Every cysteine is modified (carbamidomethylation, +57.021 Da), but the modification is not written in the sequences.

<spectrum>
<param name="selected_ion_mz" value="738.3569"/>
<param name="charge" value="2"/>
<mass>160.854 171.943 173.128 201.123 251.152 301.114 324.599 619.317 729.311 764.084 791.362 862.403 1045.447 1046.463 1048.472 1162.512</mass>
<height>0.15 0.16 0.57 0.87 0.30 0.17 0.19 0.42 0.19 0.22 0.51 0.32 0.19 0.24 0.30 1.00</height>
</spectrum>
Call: SLIGGGEAGDSAAGGTR (strong)
PTMs: none
Elemental formula: C58H98N20O25
Share of listed intensity explained: 72%
Cleavages seen: 6 of 16
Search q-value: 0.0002
From protein: Protein cbp-1 (cbp-1, P34545)
Protein's organism: Caenorhabditis elegans
Neutral mass: 1474.699 Da
Residues whose order the peaks leave open: S1-L2, G6-E7, G9-D10, S11-R17
What each peak is:
y7 619.317
y9 791.362
y10 862.403
y12 1048.472
y14 1162.512
b2 201.123
a2 173.128
int. GGGE 301.114

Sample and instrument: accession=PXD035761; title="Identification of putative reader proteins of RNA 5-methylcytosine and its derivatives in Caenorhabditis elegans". Sample from Caenorhabditis elegans. Conditions of this sample: material: whole worm lysate, RNA bait pulldown; time: gravid adult; medium: NGM plates with E. coli HB101. Cleavage enzyme: trypsin. The mass spectrometer was Q Exactive. These are deconvoluted peaks, so an ion of higher charge, the precursor included, can appear at its 1+ m/z.